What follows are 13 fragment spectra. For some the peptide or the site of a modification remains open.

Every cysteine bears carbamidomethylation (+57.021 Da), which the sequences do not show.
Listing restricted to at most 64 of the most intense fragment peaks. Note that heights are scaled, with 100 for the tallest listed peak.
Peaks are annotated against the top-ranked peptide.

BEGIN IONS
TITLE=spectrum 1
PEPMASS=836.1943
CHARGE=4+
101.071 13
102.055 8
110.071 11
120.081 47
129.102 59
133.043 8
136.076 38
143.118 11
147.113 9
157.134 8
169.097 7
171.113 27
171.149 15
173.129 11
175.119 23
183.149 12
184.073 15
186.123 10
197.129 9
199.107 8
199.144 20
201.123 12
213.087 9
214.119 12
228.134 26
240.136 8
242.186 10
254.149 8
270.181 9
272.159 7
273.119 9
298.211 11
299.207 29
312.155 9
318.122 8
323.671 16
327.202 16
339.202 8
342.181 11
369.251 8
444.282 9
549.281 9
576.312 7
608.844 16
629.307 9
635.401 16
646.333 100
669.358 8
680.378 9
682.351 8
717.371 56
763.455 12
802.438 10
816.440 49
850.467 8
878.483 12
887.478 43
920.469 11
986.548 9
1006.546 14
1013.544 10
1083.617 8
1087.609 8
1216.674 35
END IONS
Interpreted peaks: 175.119 = y1 +R; 549.281 = y4 +TIC; 646.333 = y5 +P; 323.671 = y5²⁺; 717.371 = y6 +A; 816.440 = y7 +V; 887.478 = y8 +A; 986.548 = y9 +V; 242.186 = b2 +LK; 318.122 = y2-NH3; 629.307 = y5-NH3; 228.134 = internal AVG; 240.136 = internal PAA; 254.149 = internal TVA-H2O; 270.181 = internal VGL; 272.159 = internal TVA; 339.202 = internal PAAV; 342.181 = internal PPF; 102.055 = Imm-E; 120.081 = Imm-F; 133.043 = Imm-C(cam)
Top candidate: LKPPFPAAVGLFGCPSTVANVETVAVAPTICR at M+2
Estimated probability: 55%
Other candidates: LKPPFPAAVGLFGCPSTVAN(deam)VETVAVAPTICR at M+1, 35%
The 1 Da shift has two readings: isotope or deamidation.
Taxon: Neurospora crassa

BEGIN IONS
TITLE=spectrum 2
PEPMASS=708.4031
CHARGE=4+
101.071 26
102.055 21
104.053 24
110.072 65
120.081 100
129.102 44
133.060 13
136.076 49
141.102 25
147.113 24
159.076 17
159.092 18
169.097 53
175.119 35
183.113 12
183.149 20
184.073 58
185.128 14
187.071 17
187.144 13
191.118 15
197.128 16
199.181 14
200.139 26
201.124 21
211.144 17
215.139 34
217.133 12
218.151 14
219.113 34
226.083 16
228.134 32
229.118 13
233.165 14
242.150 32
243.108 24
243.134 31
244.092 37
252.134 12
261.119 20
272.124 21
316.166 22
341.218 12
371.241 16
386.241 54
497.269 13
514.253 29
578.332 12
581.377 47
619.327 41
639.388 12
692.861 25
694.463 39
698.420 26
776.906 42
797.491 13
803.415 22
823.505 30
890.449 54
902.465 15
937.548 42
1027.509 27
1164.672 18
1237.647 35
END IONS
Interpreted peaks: 175.119 = y1 +R; 803.415 = y7; 890.449 = y8 +S; 1027.509 = y9 +H; 514.253 = y9²⁺; 1237.647 = y11 +PL; 619.327 = y11²⁺; 692.861 = y12²⁺ +F; 776.906 = y14²⁺ +PA; 371.241 = b3 +RLT; 581.377 = b5 +PL; 694.463 = b6 +L; 823.505 = b7 +E; 937.548 = b8 +N; 1164.672 = b10 +LN; 639.388 = b11²⁺ +L; 141.102 = internal PA-CO; 169.097 = internal PA; 183.149 = internal PL-CO; 187.144 = internal LT-CO; 191.118 = internal AF-CO; 197.128 = internal LT-H2O; 200.139 = internal NL-CO; 211.144 = internal PL; 215.139 = internal LT; 219.113 = internal AF; 226.083 = internal EN-H2O; 228.134 = internal NL; 242.150 = internal IQ; 243.134 = internal LE; 244.092 = internal EN; 316.166 = internal PAF; 341.218 = internal LNL; 101.071 = Imm-Q; 102.055 = Imm-E; 104.053 = Imm-M; 110.072 = Imm-H; 120.081 = Imm-F
Top candidate: RLTPLLENLNLPAFPLHSGMIQQAR at M+1
Estimated probability: 90%
Formula: C127H209N37O34S
Intensity explained: 68%
Taxon: Neurospora crassa

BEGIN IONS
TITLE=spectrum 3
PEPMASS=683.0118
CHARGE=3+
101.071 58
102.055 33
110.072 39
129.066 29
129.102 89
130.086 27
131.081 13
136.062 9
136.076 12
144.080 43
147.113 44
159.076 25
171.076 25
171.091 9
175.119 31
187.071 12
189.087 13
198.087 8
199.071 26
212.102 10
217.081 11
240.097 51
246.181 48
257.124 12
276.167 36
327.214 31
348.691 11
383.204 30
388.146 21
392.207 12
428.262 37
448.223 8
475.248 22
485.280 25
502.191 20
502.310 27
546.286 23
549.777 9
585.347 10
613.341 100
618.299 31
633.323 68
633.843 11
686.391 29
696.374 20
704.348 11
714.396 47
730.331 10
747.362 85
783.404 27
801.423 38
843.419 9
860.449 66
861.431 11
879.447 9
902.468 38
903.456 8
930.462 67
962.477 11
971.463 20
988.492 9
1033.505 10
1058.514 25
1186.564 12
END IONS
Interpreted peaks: 147.113 = y1 +K; 246.181 = y2 +V; 475.248 = y4 +ND; 546.286 = y5 +A; 633.323 = y6 +S; 747.362 = y7 +N; 860.449 = y8 +L; 988.492 = y9 +Q; 327.214 = b3 +RAV; 428.262 = b4 +T; 485.280 = b5 +G; 613.341 = b6 +Q; 714.396 = b7 +T; 801.423 = b8 +S; 930.462 = b9 +E; 1058.514 = b10 +Q; 1186.564 = b11 +Q; 843.419 = b16²⁺; 129.102 = y1-H2O; 130.086 = y1-NH3; 730.331 = y7-NH3; 971.463 = y9-NH3; 549.777 = y10-H2O²⁺; 696.374 = b7-H2O; 348.691 = b7-H2O²⁺; 783.404 = b8-H2O; 392.207 = b8-H2O²⁺; 585.347 = a6; 686.391 = a7; 902.468 = a9; 131.081 = internal TG-CO; 159.076 = internal TG; 171.076 = internal TS-H2O; 189.087 = internal TS; 199.071 = internal SE-H2O; 217.081 = internal SE; 257.124 = internal QQ; 388.146 = internal SAND; 101.071 = Imm-Q; 102.055 = Imm-E
Top candidate: RAVTGQTSEQQLNSANDVK at M+1
Estimated probability: 99%
Formula: C82H140N28O33
Intensity explained: 73%
Taxon: Neurospora crassa

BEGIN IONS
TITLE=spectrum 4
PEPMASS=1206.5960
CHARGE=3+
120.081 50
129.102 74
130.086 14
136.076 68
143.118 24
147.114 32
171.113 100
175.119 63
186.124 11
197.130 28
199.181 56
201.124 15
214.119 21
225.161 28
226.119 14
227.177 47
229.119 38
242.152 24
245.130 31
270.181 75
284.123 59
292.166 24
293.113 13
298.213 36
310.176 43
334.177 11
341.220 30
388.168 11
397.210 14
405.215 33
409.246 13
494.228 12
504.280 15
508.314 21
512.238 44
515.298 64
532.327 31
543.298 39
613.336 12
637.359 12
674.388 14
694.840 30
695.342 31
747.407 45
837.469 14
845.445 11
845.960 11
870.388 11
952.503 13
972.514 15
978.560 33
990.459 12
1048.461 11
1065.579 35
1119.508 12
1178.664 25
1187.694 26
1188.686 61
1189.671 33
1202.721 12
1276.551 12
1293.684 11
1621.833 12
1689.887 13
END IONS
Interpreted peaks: 147.114 = y1 +K; 310.176 = y2 +Y; 409.246 = y3 +V; 508.314 = y4 +V; 637.359 = y5 +E; 837.469 = y7 +SL; 952.503 = y8 +D; 1065.579 = y9 +L; 1178.664 = y10 +I; 1293.684 = y11 +D; 1689.887 = y15; 845.445 = y15²⁺; 171.113 = b2 +VA; 270.181 = b3 +V; 341.220 = b4 +A; 504.280 = b5 +Y; 747.407 = b7 +KD; 972.514 = b9 +PQ; 694.840 = b13²⁺; 129.102 = y1-H2O; 130.086 = y1-NH3; 292.166 = y2-H2O; 143.118 = a2; 242.152 = internal AVA; 284.123 = internal PAD; 334.177 = internal VAY; 397.210 = internal PADL; 405.215 = internal AVAY; 512.238 = internal PADLD; 120.081 = Imm-F; 136.076 = Imm-Y; 695.342 = b13²⁺ 13C
Top candidate: VAVAYKDPQTGEEVEYFPADLDILDSLEVVYK at M+2
Estimated probability: 98%
Formula: C166H251N35O55
Intensity explained: 55%
Taxon: Neurospora crassa

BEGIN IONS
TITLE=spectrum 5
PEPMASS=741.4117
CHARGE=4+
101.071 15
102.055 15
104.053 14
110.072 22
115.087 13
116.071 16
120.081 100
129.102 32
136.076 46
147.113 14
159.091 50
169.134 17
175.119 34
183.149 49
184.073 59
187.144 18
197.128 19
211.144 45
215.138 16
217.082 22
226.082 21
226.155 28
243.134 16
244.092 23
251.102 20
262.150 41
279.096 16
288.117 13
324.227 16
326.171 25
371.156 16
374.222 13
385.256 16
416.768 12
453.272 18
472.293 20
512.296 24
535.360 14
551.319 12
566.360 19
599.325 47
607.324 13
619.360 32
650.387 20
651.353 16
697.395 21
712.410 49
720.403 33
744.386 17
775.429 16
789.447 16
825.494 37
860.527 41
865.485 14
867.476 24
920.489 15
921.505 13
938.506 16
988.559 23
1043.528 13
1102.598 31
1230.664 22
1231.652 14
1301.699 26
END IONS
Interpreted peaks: 175.119 = y1 +R; 262.150 = y2 +S; 512.296 = y4 +HI; 599.325 = y5 +S; 712.410 = y6 +L; 825.494 = y7 +L; 988.559 = y8 +Y; 1102.598 = y9 +N; 1230.664 = y10 +Q; 1301.699 = y11 +A; 651.353 = y11²⁺; 744.386 = y12²⁺ +W; 197.128 = b2 +VP; 535.360 = b5 +KPI; 650.387 = b6 +D; 374.222 = b7²⁺ +P; 860.527 = b8 +L; 607.324 = y10-NH3²⁺; 921.505 = b17-H2O²⁺; 169.134 = a2; 183.149 = internal PI-CO; 187.144 = internal TL-CO; 211.144 = internal PI; 215.138 = internal TL; 217.082 = internal SE; 226.155 = internal PK; 288.117 = internal SEA; 324.227 = internal PLI; 326.171 = internal PID; 551.319 = internal PKPID; 101.071 = Imm-Q; 102.055 = Imm-E; 110.072 = Imm-H; 136.076 = Imm-Y; 159.091 = Imm-W
Top candidate: VPKPIDPLISEATLWAQNYLLSHISR at M+1
Estimated probability: 99%
Formula: C137H217N35O38
Intensity explained: 58%
Taxon: Neurospora crassa

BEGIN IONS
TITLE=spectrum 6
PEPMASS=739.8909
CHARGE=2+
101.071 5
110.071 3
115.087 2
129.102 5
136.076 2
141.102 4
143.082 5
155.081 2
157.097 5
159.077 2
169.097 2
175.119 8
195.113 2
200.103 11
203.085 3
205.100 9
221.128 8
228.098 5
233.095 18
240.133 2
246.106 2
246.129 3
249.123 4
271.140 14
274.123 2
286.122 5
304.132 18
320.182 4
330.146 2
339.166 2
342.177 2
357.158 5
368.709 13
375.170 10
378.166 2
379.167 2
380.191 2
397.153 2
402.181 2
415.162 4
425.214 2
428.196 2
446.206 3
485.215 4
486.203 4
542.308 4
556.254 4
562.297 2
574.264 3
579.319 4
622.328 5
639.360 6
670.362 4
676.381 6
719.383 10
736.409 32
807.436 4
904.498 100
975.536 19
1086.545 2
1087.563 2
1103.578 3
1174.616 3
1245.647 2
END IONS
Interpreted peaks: 175.119 = y1 +R; 542.308 = y5; 639.360 = y6 +P; 736.409 = y7 +P; 368.709 = y7²⁺; 807.436 = y8 +A; 904.498 = y9 +P; 975.536 = y10 +A; 1103.578 = y11 +Q; 1174.616 = y12 +A; 1245.647 = y13 +A; 233.095 = b2 +TM; 304.132 = b3 +A; 375.170 = b4 +A; 574.264 = b6 +QA; 622.328 = y6-NH3; 719.383 = y7-NH3; 286.122 = b3-H2O; 357.158 = b4-H2O; 485.215 = b5-H2O; 486.203 = b5-NH3; 556.254 = b6-H2O; 1086.545 = b12-H2O; 205.100 = a2; 115.087 = internal AA-CO; 141.102 = internal AP-CO; 143.082 = internal AA; 169.097 = internal AP; 195.113 = internal PP; 200.103 = internal AQ; 203.085 = internal MA; 240.133 = internal APA; 271.140 = internal AAQ; 274.123 = internal MAA; 342.177 = internal AAQA; 402.181 = internal MAAQ; 562.297 = internal PPPAAQ; 101.071 = Imm-Q
Top candidate: TMAAQAPAPPPAAQR at M+1
Estimated probability: 99%
Formula: C63H104N20O19S
Intensity explained: 81%
Taxon: Neurospora crassa

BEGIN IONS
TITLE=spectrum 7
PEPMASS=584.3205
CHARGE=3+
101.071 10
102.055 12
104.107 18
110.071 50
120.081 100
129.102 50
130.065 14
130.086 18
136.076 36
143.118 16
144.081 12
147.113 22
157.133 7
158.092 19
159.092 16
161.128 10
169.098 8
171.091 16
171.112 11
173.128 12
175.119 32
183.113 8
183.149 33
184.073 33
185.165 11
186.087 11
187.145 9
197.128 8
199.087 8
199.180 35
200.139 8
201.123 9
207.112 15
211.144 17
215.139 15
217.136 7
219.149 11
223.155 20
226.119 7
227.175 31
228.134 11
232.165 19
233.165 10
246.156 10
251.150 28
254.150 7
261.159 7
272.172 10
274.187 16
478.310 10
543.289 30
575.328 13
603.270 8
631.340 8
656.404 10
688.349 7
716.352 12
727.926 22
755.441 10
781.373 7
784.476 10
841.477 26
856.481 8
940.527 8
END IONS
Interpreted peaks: 147.113 = y1 +K; 688.349 = y6; 211.144 = b2 +LP; 129.102 = y1-H2O; 130.086 = y1-NH3; 183.149 = a2; 101.071 = Imm-Q; 102.055 = Imm-E
Top candidate: LPPILNALETQNNGQK at M+1
Estimated probability: 35%
Other candidates: other, 65%

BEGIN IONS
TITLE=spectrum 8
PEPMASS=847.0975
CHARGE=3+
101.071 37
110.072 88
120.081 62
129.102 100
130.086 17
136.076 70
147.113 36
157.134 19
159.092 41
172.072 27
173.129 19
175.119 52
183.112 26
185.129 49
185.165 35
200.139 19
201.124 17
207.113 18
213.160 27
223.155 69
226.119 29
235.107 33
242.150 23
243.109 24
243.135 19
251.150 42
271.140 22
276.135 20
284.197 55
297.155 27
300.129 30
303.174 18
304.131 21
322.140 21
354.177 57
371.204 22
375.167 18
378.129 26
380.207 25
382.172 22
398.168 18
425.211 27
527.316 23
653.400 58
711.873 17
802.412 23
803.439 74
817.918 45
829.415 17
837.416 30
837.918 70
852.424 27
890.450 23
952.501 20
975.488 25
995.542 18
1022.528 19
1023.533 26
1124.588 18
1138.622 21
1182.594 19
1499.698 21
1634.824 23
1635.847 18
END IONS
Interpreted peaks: 147.113 = y1 +K; 995.542 = y8; 1124.588 = y9 +E; 711.873 = y12²⁺ +NAI; 1634.824 = y14 +PD; 817.918 = y14²⁺; 243.109 = b3 +GAN; 300.129 = b4 +G; 129.102 = y1-H2O; 130.086 = y1-NH3; 382.172 = b5-NH3; 101.071 = a2; 271.140 = internal NGV; 304.131 = internal YAS-H2O; 322.140 = internal YAS; 398.168 = internal PDNA; 110.072 = Imm-H; 120.081 = Imm-F; 136.076 = Imm-Y
Top candidate: GANGVAYASLPDNAIEHFVEHAKK at M+1
Estimated probability: 90%
Formula: C113H172N32O35
Intensity explained: 33%
Taxon: Neurospora crassa

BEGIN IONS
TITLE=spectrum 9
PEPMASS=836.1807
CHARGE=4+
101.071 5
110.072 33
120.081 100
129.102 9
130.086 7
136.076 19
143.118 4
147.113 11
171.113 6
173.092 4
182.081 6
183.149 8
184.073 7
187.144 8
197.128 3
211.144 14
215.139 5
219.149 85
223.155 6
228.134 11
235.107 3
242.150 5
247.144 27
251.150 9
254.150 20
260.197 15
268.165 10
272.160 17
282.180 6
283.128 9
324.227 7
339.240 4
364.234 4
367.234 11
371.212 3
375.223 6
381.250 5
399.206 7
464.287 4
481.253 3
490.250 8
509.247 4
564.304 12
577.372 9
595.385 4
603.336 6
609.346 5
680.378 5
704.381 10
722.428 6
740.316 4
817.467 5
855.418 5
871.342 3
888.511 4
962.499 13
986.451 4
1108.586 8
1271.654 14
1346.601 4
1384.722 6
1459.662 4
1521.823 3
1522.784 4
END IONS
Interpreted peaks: 147.113 = y1 +K; 260.197 = y2 +L; 375.223 = y3 +D; 490.250 = y4 +D; 603.336 = y5 +I; 704.381 = y6 +T; 817.467 = y7 +L; 888.511 = y8 +A; 1108.586 = y10 +GY; 1271.654 = y11 +Y; 1384.722 = y12 +L; 247.144 = b2 +FV; 986.451 = b9; 129.102 = y1-H2O; 130.086 = y1-NH3; 219.149 = a2; 187.144 = internal LT-CO; 197.128 = internal LT-H2O; 215.139 = internal LT; 223.155 = internal LH-CO; 235.107 = internal YA; 242.150 = internal LQ; 251.150 = internal LH; 364.234 = internal LLH; 101.071 = Imm-Q; 110.072 = Imm-H; 120.081 = Imm-F; 136.076 = Imm-Y
Top candidate: FVLSNGHACMLQYALLHLYGYALTIDDLK at M+2
Estimated probability: 95%
Formula: C154H235N37O42S2
Intensity explained: 63%
Taxon: Neurospora crassa

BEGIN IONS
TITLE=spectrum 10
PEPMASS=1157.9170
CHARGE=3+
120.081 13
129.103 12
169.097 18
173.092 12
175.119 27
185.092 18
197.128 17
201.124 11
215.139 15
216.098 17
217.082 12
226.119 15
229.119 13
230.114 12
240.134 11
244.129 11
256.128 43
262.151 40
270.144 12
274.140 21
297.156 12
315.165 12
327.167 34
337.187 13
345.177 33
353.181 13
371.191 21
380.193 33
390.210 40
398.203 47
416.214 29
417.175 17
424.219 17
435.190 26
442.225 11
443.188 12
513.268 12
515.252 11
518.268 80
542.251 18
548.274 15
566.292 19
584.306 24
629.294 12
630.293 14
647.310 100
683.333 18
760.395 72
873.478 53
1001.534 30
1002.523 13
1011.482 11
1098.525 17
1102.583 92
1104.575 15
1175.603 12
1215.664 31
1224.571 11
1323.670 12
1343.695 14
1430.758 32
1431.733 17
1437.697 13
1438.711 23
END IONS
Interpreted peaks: 175.119 = y1 +R; 262.151 = y2 +S; 390.210 = y3 +Q; 518.268 = y4 +Q; 647.310 = y5 +E; 760.395 = y6 +L; 873.478 = y7 +L; 1001.534 = y8 +Q; 1102.583 = y9 +T; 1215.664 = y10 +I; 1430.758 = y12 +SQ; 274.140 = b3 +TTA; 345.177 = b4 +A; 416.214 = b5 +A; 513.268 = b6 +P; 584.306 = b7 +A; 629.294 = y5-H2O; 185.092 = b2-H2O; 256.128 = b3-H2O; 327.167 = b4-H2O; 398.203 = b5-H2O; 566.292 = b7-H2O; 169.097 = internal AP; 173.092 = internal TA; 197.128 = internal IT-H2O; 201.124 = internal SL; 215.139 = internal IT; 216.098 = internal SQ; 226.119 = internal TAA-H2O; 229.119 = internal VE; 230.114 = internal TQ; 240.134 = internal AAP; 244.129 = internal TAA; 315.165 = internal TAAA; 337.187 = internal APAP; 353.181 = internal LEQ-H2O; 371.191 = internal LEQ; 424.219 = internal PAPAS; 443.188 = internal PSSGN; 630.293 = y5-H2O 13C
Top candidate: TTAAAPAPASTASPSSGNVEASLSQITQLLEQQSR at M+2
Estimated probability: 65%
Other candidates: TTAAAPAPASTASPSSGN(deam)VEASLSQITQLLEQQSR at M+1, 30%
The 1 Da shift has two readings: isotope or deamidation.
Taxon: Neurospora crassa

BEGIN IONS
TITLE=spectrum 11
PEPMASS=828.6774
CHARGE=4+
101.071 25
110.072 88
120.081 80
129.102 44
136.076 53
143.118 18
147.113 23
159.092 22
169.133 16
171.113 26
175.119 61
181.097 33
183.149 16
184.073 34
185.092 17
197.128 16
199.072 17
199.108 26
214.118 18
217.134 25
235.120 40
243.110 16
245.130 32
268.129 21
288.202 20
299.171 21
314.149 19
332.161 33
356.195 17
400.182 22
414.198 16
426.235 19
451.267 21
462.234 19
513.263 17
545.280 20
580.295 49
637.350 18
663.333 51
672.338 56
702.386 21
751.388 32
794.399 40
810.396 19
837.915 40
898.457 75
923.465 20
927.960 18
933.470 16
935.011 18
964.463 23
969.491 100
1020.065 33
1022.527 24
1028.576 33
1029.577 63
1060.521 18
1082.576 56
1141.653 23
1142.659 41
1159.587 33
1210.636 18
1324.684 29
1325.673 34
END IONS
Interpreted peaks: 175.119 = y1 +R; 288.202 = y2 +L; 451.267 = y3 +Y; 637.350 = y4 +W; 751.388 = y5 +N; 898.457 = y6 +F; 969.491 = y7 +A; 1082.576 = y8 +L; 1210.636 = y9 +Q; 1324.684 = y10 +N; 235.120 = b2 +HP; 1060.521 = b10; 1159.587 = b11 +V; 580.295 = b11²⁺; 672.338 = b13²⁺ +PS; 794.399 = b15²⁺ +PF; 837.915 = b16²⁺ +S; 1325.673 = b13-H2O; 663.333 = b13-H2O²⁺; 927.960 = b18-H2O²⁺; 143.118 = internal VA-CO; 169.133 = internal PV-CO; 171.113 = internal VA; 181.097 = internal PT-H2O; 185.092 = internal PS; 197.128 = internal PV; 199.108 = internal PT; 217.134 = internal PF-CO; 243.110 = internal NQ; 245.130 = internal PF; 314.149 = internal SPF-H2O; 332.161 = internal SPF; 356.195 = internal INQ; 426.235 = internal PTIN; 101.071 = Imm-Q; 110.072 = Imm-H; 120.081 = Imm-F; 136.076 = Imm-Y; 159.092 = Imm-W
Top candidate: HPVARPGESEVPSPFSPTINQLAFNWYLR at M+2
Estimated probability: 90%
Other candidates: HPVARPGESEVPSPFSPTIN(deam)QLAFNWYLR at M+1, 5%
The 1 Da shift has two readings: isotope or deamidation.
Formula: C153H225N41O42
Intensity explained: 69%
Taxon: Neurospora crassa

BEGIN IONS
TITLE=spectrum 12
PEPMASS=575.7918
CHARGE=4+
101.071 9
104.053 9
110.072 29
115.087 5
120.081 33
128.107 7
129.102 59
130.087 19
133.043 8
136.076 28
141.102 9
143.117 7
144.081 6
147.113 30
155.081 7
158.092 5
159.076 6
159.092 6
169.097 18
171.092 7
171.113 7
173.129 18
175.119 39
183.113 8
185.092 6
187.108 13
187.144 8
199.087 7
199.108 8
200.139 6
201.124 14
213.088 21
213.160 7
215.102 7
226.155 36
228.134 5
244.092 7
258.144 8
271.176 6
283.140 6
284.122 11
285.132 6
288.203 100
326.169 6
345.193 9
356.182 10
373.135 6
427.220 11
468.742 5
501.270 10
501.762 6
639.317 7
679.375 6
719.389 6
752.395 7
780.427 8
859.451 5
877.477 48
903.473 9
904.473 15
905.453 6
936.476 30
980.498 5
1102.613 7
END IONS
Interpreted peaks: 175.119 = y1 +R; 288.203 = y2 +I; 679.375 = y5 +IYD; 780.427 = y6 +T; 877.477 = y7 +P; 1102.613 = y9 +PK; 215.102 = b2 +VD; 158.092 = y1-NH3; 271.176 = y2-NH3; 187.108 = a2; 284.122 = internal APD; 373.135 = internal DQE; 101.071 = Imm-Q; 110.072 = Imm-H; 120.081 = Imm-F; 136.076 = Imm-Y
Top candidate: VDQEFHSAPDAPKPTIYDIR at M+1
Estimated probability: 90%
Formula: C103H155N27O33
Intensity explained: 40%
Taxon: Neurospora crassa

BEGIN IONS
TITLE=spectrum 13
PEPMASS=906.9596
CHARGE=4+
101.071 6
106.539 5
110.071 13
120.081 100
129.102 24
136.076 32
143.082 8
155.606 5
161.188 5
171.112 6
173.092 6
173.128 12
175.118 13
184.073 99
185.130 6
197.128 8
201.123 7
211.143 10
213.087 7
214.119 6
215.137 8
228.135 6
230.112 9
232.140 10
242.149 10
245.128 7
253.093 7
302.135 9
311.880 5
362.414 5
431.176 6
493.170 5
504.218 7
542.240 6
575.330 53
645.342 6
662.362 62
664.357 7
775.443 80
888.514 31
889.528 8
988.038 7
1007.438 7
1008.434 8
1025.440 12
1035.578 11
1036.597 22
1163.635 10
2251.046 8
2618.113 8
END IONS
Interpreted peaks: 175.118 = y1 +R; 232.140 = y2 +G; 575.330 = y5 +PFV; 662.362 = y6 +S; 775.443 = y7 +I; 888.514 = y8 +L; 1035.578 = y9 +F; 1163.635 = y11 +GA; 253.093 = b2 +DH; 1025.440 = b9; 645.342 = y6-NH3; 1007.438 = b9-H2O; 1008.434 = b9-NH3; 504.218 = b9-H2O²⁺; 143.082 = internal AA; 171.112 = internal GI; 173.128 = internal SL-CO; 197.128 = internal LT-H2O; 201.123 = internal SL; 214.119 = internal AAA; 215.137 = internal LT; 228.135 = internal IN; 230.112 = internal TQ; 245.128 = internal PF; 101.071 = Imm-Q; 110.071 = Imm-H; 120.081 = Imm-F
Top candidate: DHGINCNLTLM(ox)FSLTQAIAAAEAGAFLISPFVGR at M+3
Estimated probability: 75%
Other candidates: DHGINCNLTLM(ox)FSLTQ(deam)AIAAAEAGAFLISPFVGR at M+2, 10%
The 1 Da shift has two readings: isotope or deamidation.
Taxon: Neurospora crassa

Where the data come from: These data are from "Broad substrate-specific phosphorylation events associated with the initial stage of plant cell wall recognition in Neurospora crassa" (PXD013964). The analysed material came from Neurospora crassa. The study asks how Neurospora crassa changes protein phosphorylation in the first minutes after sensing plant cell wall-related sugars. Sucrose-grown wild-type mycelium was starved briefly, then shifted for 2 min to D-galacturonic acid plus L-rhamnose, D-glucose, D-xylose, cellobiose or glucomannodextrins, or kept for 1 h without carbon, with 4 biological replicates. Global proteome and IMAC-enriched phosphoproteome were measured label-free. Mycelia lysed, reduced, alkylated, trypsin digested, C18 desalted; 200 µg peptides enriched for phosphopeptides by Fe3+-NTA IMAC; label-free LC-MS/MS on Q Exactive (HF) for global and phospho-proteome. Recorded for this sample: strain: FGSC 2489; genotype: wild type; medium: Vogel's salts, pre-grown on 2% sucrose; treatment: glucomannodextrins; dose: 2 mM; time: 2 minute. Cleavage enzyme: trypsin.